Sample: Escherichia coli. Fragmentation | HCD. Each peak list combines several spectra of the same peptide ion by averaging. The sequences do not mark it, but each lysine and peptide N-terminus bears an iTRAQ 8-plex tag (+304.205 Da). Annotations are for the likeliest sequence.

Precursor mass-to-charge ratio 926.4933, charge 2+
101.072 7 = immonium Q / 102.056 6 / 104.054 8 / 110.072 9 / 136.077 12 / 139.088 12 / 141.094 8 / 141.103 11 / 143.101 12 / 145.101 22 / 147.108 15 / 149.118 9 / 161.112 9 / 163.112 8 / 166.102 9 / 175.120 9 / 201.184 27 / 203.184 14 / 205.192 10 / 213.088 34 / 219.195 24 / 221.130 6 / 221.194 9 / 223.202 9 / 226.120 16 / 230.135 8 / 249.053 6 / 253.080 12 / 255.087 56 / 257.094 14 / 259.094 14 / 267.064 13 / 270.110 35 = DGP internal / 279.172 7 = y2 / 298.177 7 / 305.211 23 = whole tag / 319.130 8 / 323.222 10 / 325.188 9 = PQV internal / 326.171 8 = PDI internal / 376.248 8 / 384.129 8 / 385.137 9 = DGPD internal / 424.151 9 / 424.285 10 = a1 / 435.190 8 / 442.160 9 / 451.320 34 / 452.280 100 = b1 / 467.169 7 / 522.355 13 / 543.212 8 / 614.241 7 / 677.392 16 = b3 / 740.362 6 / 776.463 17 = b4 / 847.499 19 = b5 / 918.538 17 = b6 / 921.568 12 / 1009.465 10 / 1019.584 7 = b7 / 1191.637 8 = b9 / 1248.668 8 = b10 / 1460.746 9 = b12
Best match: FPQVAATGDGPDIIF
Reliability: 0.99
PTMs: only the fixed ones
Elemental formula: C79[13C]7H130N19[15N]O25
Theoretical neutral mass: 1850.9721 Da
Explained intensity: 34%
Backbone bonds with an ion: 10 of 14
Order not fixed by the main ion series: P2-Q3, G8-D9, P11-D12, I14-F15